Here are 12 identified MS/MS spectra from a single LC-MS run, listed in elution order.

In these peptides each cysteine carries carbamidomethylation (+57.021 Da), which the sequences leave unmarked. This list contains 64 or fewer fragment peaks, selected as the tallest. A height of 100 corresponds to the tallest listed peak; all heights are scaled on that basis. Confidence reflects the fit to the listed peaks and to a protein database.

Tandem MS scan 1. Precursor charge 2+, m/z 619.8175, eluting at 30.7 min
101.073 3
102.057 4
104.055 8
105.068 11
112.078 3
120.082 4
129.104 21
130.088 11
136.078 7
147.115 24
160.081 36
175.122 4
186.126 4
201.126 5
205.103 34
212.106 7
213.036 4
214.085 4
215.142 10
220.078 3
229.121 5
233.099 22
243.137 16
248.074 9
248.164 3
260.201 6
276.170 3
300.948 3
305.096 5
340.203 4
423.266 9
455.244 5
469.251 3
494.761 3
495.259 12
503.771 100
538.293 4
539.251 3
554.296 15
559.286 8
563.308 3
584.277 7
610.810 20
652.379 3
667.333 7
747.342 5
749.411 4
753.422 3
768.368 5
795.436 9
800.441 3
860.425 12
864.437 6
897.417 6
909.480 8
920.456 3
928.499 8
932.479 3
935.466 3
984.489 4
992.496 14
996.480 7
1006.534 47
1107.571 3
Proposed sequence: MTPNKEDYLK
Match probability: 99%
Assignments: 147.115 (y1); 260.201 (y2); 423.266 (y3); 538.293 (y4); 667.333 (y5); 795.436 (y6); 909.480 (y7); 455.244 (y7 2+); 1006.534 (y8); 503.771 (y8 2+); 554.296 (y9 2+); 233.099 (b2); 129.104 (y1-H2O); 130.088 (y1-NH3); 494.761 (y8-H2O 2+); 495.259 (y8-NH3 2+); 205.103 (a2); 610.810 (precursor-H2O 2+); 212.106 (int PN); 340.203 (int PNK); 469.251 (int PNKE); 584.277 (int PNKED); 747.342 (int PNKEDY); 102.057 (imm(E)); 104.055 (imm(M)); 136.078 (imm(Y))
Another precursor seems to contribute: SCGADSVM(+15.99)IQR, charge 2, m/z 620.29; its peaks: 175.122 (y1); 248.074 (b2); 305.096 (b3); 563.308 (y4); 749.411 (y6); 864.437 (y7); 992.496 (y9)

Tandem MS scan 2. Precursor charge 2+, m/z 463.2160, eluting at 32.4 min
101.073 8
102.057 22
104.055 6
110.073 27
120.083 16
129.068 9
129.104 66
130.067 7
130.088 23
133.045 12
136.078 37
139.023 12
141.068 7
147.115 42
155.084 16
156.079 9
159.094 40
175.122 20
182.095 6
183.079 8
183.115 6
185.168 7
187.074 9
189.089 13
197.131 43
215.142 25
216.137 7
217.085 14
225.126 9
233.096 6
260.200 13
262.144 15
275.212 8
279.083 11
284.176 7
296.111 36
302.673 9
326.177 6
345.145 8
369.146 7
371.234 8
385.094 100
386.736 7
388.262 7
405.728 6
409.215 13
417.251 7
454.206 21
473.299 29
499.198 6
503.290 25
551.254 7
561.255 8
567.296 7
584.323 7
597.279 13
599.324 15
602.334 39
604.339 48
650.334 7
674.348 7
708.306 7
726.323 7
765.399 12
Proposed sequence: QAEGMFDK
Match probability: 99%
Assignments: 147.115 (y1); 262.144 (y2); 409.215 (y3); 597.279 (y5); 726.323 (y6); 129.104 (y1-H2O); 130.088 (y1-NH3); 708.306 (y6-H2O); 182.095 (b2-H2O); 183.079 (b2-NH3); 369.146 (b4-NH3); 101.073 (a1); 454.206 (precursor-H2O 2+); 102.057 (imm(E)); 104.055 (imm(M)); 120.083 (imm(F))

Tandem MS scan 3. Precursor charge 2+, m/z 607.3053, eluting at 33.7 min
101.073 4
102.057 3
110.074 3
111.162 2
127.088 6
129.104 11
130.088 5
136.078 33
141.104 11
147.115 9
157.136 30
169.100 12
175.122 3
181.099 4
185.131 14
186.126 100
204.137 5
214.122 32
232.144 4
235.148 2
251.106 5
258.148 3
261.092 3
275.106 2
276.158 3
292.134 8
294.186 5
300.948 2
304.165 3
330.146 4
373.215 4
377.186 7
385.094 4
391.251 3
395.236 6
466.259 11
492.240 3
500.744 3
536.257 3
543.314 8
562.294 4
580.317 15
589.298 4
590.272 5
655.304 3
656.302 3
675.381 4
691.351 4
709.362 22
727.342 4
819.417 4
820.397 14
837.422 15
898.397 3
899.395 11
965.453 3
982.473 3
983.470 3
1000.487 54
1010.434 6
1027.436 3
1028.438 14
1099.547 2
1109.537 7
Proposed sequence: NVYQEGQTFK
Match probability: 99%
Assignments: 147.115 (y1); 294.186 (y2); 395.236 (y3); 580.317 (y5); 709.362 (y6); 837.422 (y7); 1000.487 (y8); 500.744 (y8 2+); 214.122 (b2); 377.186 (b3); 129.104 (y1-H2O); 130.088 (y1-NH3); 691.351 (y6-H2O); 819.417 (y7-H2O); 820.397 (y7-NH3); 982.473 (y8-H2O); 983.470 (y8-NH3); 186.126 (a2); 292.134 (int YQ); 101.073 (imm(Q)); 102.057 (imm(E)); 136.078 (imm(Y))

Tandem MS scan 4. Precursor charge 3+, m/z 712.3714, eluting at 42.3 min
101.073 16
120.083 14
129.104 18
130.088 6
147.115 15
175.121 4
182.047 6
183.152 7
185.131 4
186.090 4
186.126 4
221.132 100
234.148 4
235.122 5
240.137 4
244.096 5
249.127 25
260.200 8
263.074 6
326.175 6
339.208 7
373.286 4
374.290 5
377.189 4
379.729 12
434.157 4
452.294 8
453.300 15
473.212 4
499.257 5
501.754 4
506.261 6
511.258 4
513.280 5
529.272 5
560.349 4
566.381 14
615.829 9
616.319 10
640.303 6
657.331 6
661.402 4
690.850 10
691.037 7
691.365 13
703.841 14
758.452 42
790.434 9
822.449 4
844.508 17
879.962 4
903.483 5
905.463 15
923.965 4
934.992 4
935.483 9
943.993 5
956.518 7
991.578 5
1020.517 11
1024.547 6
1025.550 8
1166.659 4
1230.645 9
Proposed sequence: TFQDGKVEPIDM(+15.99)PTSNVLK
Match probability: 99%
Assignments: 147.115 (y1); 260.200 (y2); 560.349 (y5); 661.402 (y6); 758.452 (y7); 379.729 (y7 2+); 1020.517 (y9); 615.829 (y11 2+); 822.449 (y15 2+); 879.962 (y16 2+); 943.993 (y17 2+); 249.127 (b2); 377.189 (b3); 501.754 (b9 2+); 129.104 (y1-H2O); 130.088 (y1-NH3); 956.518 (y9-CH4SO); 1166.659 (y11-CH4SO); 934.992 (y17-H2O 2+); 935.483 (y17-NH3 2+); 221.132 (a2); 691.037 (precursor-CH4SO 3+); 186.126 (int GK); 244.096 (int QD); 263.074 (int DM(+15.99)); 326.175 (int VEP); 473.212 (int PIDM(+15.99)); 499.257 (int PTSNV); 101.073 (imm(Q)); 120.083 (imm(F)); 691.365 (precursor-CH4SO 3+ M+1)

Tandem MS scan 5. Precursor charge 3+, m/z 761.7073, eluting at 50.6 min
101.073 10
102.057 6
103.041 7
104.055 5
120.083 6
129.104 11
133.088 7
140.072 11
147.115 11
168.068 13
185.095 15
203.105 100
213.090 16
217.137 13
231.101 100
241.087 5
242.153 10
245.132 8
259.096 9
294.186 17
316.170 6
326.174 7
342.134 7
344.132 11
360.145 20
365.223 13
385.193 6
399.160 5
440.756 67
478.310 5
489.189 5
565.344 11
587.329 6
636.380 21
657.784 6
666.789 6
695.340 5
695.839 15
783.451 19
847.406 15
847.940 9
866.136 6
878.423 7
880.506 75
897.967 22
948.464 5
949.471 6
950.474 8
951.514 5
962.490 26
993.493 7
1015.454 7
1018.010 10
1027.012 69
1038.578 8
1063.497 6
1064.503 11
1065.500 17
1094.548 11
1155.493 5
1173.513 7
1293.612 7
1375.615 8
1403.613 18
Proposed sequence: TEEETTRPADDSAPFASLAFK
Match probability: 99%
Assignments: 147.115 (y1); 294.186 (y2); 365.223 (y3); 478.310 (y4); 565.344 (y5); 636.380 (y6); 783.451 (y7); 880.506 (y8); 440.756 (y8 2+); 1038.578 (y10); 897.967 (y17 2+); 962.490 (y18 2+); 1027.012 (y19 2+); 231.101 (b2); 360.145 (b3); 489.189 (b4); 666.789 (b12 2+); 1403.613 (b13); 129.104 (y1-H2O); 1018.010 (y19-H2O 2+); 213.090 (b2-H2O); 342.134 (b3-H2O); 657.784 (b12-H2O 2+); 203.105 (a2); 1375.615 (a13); 217.137 (int PF-CO); 241.087 (int EE-H2O); 245.132 (int PF); 259.096 (int EE); 316.170 (int APF); 399.160 (int PADD); 587.329 (int PFASLA); 102.057 (imm(E)); 120.083 (imm(F))

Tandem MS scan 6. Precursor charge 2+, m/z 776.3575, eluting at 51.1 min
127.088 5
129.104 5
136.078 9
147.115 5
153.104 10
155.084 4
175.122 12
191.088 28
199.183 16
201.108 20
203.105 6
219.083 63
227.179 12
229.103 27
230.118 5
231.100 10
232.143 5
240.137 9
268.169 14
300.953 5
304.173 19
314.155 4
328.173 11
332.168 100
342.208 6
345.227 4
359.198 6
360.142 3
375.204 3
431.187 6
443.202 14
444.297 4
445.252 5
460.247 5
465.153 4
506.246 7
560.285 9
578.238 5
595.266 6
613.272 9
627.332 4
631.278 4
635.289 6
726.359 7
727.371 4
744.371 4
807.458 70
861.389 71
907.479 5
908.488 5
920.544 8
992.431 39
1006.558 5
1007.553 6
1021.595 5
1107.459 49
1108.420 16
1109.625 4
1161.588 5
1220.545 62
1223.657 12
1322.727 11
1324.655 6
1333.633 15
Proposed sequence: M(+15.99)AILDMPEEMAER
Match probability: 99%
Assignments: 175.122 (y1); 375.204 (y3); 506.246 (y4); 635.289 (y5); 861.389 (y7); 992.431 (y8); 1107.459 (y9); 1220.545 (y10); 1333.633 (y11); 219.083 (b2); 332.168 (b3); 445.252 (b4); 560.285 (b5); 155.084 (b2-CH4SO); 268.169 (b3-CH4SO); 314.155 (b3-H2O); 191.088 (a2); 304.173 (a3); 199.183 (int IL-CO); 201.108 (int MP-CO); 227.179 (int IL); 229.103 (int MP); 342.208 (int ILD)

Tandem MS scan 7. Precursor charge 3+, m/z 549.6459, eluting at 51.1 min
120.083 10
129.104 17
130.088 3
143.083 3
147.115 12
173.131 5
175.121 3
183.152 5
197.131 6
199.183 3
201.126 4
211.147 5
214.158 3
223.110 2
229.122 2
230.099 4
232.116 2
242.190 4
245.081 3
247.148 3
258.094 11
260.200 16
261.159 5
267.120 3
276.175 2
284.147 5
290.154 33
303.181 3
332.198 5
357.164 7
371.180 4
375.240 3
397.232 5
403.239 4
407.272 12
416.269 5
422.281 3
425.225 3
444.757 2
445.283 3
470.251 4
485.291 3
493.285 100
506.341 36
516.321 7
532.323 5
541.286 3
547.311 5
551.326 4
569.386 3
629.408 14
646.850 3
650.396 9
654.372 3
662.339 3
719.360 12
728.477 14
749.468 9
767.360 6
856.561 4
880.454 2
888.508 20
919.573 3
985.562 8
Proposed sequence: QLLDEEGIVVEFKK
Match probability: 90%
Assignments: 147.115 (y1); 422.281 (y3); 551.326 (y4); 650.396 (y5); 749.468 (y6); 375.240 (y6 2+); 919.573 (y8); 646.850 (y11 2+); 129.104 (y1-H2O); 130.088 (y1-NH3); 767.360 (b7-H2O); 880.454 (b8-H2O); 214.158 (a2); 120.083 (imm(F))
Another precursor seems to contribute: IPCVLAIAGGK, charge 2, m/z 549.83; its peaks: 211.147 (b2); 261.159 (y3); 332.198 (y4); 371.180 (b3); 445.283 (y5); 470.251 (b4); 516.321 (y6); 629.408 (y7); 654.372 (b6); 728.477 (y8); 888.508 (y9); 985.562 (y10)

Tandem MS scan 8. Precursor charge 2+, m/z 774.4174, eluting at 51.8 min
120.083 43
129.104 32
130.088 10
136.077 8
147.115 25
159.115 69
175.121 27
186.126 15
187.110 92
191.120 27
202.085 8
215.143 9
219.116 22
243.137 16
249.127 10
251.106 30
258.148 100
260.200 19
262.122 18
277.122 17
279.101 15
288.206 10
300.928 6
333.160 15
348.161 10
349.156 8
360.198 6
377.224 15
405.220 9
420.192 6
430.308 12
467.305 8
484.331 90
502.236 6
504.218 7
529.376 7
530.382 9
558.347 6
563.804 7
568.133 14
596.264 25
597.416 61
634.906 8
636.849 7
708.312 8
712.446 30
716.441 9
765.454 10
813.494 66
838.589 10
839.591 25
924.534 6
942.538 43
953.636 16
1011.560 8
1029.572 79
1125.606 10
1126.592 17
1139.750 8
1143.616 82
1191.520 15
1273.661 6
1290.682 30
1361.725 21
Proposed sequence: SVAFNSETDLPVIR
Match probability: 99%
Assignments: 175.121 (y1); 288.206 (y2); 484.331 (y4); 597.416 (y5); 712.446 (y6); 813.494 (y7); 942.538 (y8); 1029.572 (y9); 1143.616 (y10); 1290.682 (y11); 1361.725 (y12); 187.110 (b2); 258.148 (b3); 405.220 (b4); 467.305 (y4-NH3); 924.534 (y8-H2O); 1011.560 (y9-H2O); 1125.606 (y10-H2O); 1126.592 (y10-NH3); 1273.661 (y11-NH3); 502.236 (b5-NH3); 159.115 (a2); 377.224 (a4); 191.120 (int AF-CO); 202.085 (int NS); 219.116 (int AF); 262.122 (int FN); 333.160 (int AFN); 349.156 (int FNS); 420.192 (int AFNS); 120.083 (imm(F))

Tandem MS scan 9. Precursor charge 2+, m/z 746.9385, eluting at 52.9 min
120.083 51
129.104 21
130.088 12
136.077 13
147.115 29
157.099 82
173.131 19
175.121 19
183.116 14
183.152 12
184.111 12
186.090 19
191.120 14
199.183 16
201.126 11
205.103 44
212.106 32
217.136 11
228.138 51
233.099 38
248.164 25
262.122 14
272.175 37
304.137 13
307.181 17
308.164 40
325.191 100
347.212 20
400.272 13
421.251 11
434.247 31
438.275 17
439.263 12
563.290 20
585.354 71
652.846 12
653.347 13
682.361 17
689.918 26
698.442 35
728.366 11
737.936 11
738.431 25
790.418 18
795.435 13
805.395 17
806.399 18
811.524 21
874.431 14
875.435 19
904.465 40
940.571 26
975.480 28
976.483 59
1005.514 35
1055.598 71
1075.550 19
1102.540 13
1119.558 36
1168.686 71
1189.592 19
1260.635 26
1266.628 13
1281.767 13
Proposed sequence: NPILDELIGQKPR
Match probability: 99%
Assignments: 175.121 (y1); 272.175 (y2); 400.272 (y3); 585.354 (y5); 698.442 (y6); 811.524 (y7); 940.571 (y8); 1055.598 (y9); 1168.686 (y10); 1281.767 (y11); 689.918 (y12 2+); 212.106 (b2); 325.191 (b3); 438.275 (b4); 795.435 (b7); 307.181 (b3-H2O); 308.164 (b3-NH3); 421.251 (b4-NH3); 184.111 (a2); 737.936 (precursor-H2O 2+); 738.431 (precursor-NH3 2+); 439.263 (int PILD)

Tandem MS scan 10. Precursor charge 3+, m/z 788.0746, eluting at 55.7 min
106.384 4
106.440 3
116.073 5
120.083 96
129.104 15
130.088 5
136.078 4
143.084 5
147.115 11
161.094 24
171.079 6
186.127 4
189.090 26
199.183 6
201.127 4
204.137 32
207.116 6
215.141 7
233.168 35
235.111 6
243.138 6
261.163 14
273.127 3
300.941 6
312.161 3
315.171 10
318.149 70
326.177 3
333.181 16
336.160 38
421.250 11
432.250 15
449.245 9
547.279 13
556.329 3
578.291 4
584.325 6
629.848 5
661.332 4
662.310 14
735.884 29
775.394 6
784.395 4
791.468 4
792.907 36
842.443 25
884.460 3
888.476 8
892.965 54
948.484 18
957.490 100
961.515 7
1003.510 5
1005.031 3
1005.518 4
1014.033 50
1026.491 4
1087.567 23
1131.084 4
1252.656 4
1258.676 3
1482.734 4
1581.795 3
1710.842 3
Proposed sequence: TSFIETVNPDRVDLIDDVEGK
Match probability: 99%
Assignments: 147.115 (y1); 204.137 (y2); 333.181 (y3); 432.250 (y4); 547.279 (y5); 662.310 (y6); 775.394 (y7); 888.476 (y8); 1003.510 (y9); 1258.676 (y11); 629.848 (y11 2+); 735.884 (y13 2+); 792.907 (y14 2+); 842.443 (y15 2+); 892.965 (y16 2+); 957.490 (y17 2+); 1014.033 (y18 2+); 1087.567 (y19 2+); 1131.084 (y20 2+); 189.090 (b2); 336.160 (b3); 449.245 (b4); 578.291 (b5); 129.104 (y1-H2O); 130.088 (y1-NH3); 186.127 (y2-H2O); 315.171 (y3-H2O); 784.395 (y14-NH3 2+); 884.460 (y16-NH3 2+); 948.484 (y17-H2O 2+); 1005.031 (y18-H2O 2+); 1005.518 (y18-NH3 2+); 171.079 (b2-H2O); 318.149 (b3-H2O); 661.332 (b6-H2O); 161.094 (a2); 421.250 (a4); 201.127 (int TV); 207.116 (int SF-CO); 215.141 (int IE-CO); 233.168 (int FI-CO); 235.111 (int SF); 243.138 (int IE); 261.163 (int FI); 120.083 (imm(F))

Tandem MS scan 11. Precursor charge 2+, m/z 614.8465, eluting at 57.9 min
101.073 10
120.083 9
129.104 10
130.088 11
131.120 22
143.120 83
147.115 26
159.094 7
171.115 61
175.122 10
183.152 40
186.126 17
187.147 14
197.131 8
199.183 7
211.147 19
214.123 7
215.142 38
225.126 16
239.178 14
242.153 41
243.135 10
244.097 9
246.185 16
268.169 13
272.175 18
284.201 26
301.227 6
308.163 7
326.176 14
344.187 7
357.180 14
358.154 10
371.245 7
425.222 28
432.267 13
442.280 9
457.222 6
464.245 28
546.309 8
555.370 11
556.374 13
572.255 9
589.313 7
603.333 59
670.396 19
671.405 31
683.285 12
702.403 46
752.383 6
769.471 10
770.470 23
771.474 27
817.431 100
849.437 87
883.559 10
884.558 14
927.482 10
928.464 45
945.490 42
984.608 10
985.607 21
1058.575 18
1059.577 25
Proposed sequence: GLLQDVGNWVK
Match probability: 99%
Assignments: 147.115 (y1); 246.185 (y2); 432.267 (y3); 546.309 (y4); 603.333 (y5); 702.403 (y6); 817.431 (y7); 945.490 (y8); 1058.575 (y9); 171.115 (b2); 284.201 (b3); 129.104 (y1-H2O); 130.088 (y1-NH3); 927.482 (y8-H2O); 928.464 (y8-NH3); 464.245 (y8-H2O 2+); 143.120 (a2); 242.153 (int LQ); 244.097 (int QD); 357.180 (int LQD); 358.154 (int GNW); 457.222 (int VGNW); 101.073 (imm(Q)); 159.094 (imm(W))
Another precursor seems to contribute: ELTLVDLAVPR, charge 2, m/z 613.37; its peaks: 175.122 (y1); 243.135 (b2); 272.175 (y2); 344.187 (b3); 371.245 (y3); 442.280 (y4); 555.370 (y5); 670.396 (y6); 769.471 (y7)

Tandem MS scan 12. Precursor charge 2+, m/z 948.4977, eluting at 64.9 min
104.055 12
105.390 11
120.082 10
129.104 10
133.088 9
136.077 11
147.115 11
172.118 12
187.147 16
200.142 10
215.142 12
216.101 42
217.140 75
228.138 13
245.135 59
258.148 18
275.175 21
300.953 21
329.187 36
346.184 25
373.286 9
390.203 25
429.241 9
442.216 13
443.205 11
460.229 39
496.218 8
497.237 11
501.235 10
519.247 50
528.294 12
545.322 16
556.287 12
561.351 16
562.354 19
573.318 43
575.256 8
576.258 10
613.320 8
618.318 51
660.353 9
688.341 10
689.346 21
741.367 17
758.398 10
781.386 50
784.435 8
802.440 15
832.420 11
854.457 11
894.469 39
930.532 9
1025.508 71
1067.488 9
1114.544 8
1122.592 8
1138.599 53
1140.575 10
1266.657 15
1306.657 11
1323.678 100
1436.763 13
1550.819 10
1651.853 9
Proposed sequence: MITNLGQIMLYVEDQK
Match probability: 90%
Other possibilities: MITNIGQIMLYVEDQK, 10%
Leucine and isoleucine cannot be told apart here.
Assignments for the leading candidate: 147.115 (y1); 275.175 (y2); 390.203 (y3); 519.247 (y4); 618.318 (y5); 781.386 (y6); 894.469 (y7); 1025.508 (y8); 1138.599 (y9); 1266.657 (y10); 1323.678 (y11); 1436.763 (y12); 1550.819 (y13); 1651.853 (y14); 245.135 (b2); 346.184 (b3); 460.229 (b4); 573.318 (b5); 758.398 (b7); 129.104 (y1-H2O); 258.148 (y2-NH3); 501.235 (y4-H2O); 1306.657 (y11-NH3); 442.216 (b4-H2O); 443.205 (b4-NH3); 556.287 (b5-NH3); 741.367 (b7-NH3); 854.457 (b8-NH3); 217.140 (a2); 545.322 (a5); 187.147 (int IT-CO); 200.142 (int NL-CO); 215.142 (int IT); 216.101 (int TN); 228.138 (int NL); 329.187 (int ITN); 104.055 (imm(M)); 136.077 (imm(Y))

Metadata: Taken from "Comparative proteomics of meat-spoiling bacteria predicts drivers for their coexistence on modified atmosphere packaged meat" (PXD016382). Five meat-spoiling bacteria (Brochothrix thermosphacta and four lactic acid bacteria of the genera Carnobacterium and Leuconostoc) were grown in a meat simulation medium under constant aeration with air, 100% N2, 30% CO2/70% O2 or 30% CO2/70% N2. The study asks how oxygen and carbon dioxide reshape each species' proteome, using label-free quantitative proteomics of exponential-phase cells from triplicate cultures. The digestion used trypsin. Instrument: Q Exactive HF-X, HCD.